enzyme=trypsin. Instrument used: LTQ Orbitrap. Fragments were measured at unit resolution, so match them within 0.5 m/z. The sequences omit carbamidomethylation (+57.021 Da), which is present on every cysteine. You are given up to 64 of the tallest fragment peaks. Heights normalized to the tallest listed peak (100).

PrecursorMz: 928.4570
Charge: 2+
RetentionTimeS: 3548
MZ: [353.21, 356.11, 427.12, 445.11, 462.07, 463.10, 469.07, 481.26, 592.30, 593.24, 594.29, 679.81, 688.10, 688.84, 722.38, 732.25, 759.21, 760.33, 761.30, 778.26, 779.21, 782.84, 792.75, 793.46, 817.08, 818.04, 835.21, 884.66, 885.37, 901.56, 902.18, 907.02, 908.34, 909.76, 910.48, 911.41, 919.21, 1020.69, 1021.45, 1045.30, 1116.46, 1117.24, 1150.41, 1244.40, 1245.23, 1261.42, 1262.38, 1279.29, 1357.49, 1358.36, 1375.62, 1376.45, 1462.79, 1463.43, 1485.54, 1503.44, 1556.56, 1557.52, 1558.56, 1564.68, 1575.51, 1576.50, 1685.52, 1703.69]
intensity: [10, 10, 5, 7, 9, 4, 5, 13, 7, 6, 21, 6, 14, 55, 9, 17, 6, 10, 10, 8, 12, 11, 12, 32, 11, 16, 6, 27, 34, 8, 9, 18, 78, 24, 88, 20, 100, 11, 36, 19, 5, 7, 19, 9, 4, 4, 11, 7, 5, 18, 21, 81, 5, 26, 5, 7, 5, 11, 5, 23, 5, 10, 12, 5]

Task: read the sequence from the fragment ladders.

Charge 2+ and m/z 928.4570 put the neutral mass of the precursor at 1854.899 Da.

y ladder, read from the C-terminal end, beginning with water plus a proton (19.018):
y ion 353.21: +334.19 = residues left unassigned
y ion 481.26: +128.05 = K/Q
y ion 594.29: +113.03 = L/I
y ion 722.38: +128.09 = K/Q
y ion 793.46: +71.08 = A
y ion 908.34: +114.88 = D
y ion 1021.45: +113.11 = L/I
y ion 1150.41: +128.96 = E
y ion 1376.45: +226.04 = tentatively E + P, or L/I + L/I, order unknown
y ion 1463.43: +86.98 = S
y ion 1564.68: +101.25 = T
Gap between the last y ion and the whole peptide (MH+): 291.23 = tentatively C(+57.02) + M, or K/Q + Y, order unknown

b ions: N-terminus first, starting mass one proton (1.007):
b ion 835.21: +834.20 = residues left unassigned
b ion 1262.38: +427.17 = residues left unassigned
b ion 1375.62: +113.24 = L/I
b ion 1503.44: +127.82 = K/Q
b ion 1703.69: +200.25 = tentatively A + E, or L/I + S, or T + V, order unknown
Whole peptide (MH+, less water) minus the last b ion: 134.21 = residues left unassigned

What the steps support is (291.23 Da)TS(226.04 Da)ELDA(K/Q)L(K/Q)(200.25 Da)(134.21 Da); they leave the rest open. L = Leu or Ile.

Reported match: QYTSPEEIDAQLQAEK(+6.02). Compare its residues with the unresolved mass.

291.23: QY, 291.122 by calculation
226.04: PE, 226.095 by calculation
200.25: AE, 200.080 by calculation
134.21: K(+6.02), 134.115 by calculation
Calculated mass 1854.894 Da; observed 1854.899 Da.

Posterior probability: 0.99
What each peak is: 919.21 precursor-H2O++; 1376.45 y12+; 908.34 y8+; 688.84 y12++; 1021.45 y9+; 793.46 y7+; 1463.43 y13+; 1564.68 y14+; 594.29 y5+; 1375.62 b12+; 1045.30 b9-H2O+; 1150.41 y10+; 732.25 y13++; 818.04 b7-NH3+; 688.10 b6-H2O+; 481.26 y4+; 1685.52 b15-H2O+; 1262.38 b11+; 782.84 y14++; 817.08 b7-H2O+; 1557.52 b14-NH3+; 353.21 y3+; 1244.40 b11-H2O+; 722.38 y6+; 462.07 b4-H2O+; 1117.24 b10-NH3+; 1503.44 b13+; 679.81 y12-H2O++; 835.21 b7+; 1357.49 b12-H2O+; 1116.46 b10-H2O+; 1556.56 b14-H2O+; 1485.54 b13-H2O+; 1558.56 b14-NH3+ M+1; 1703.69 b15+; 1245.23 b11-H2O+ M+1; 1261.42 y11-H2O+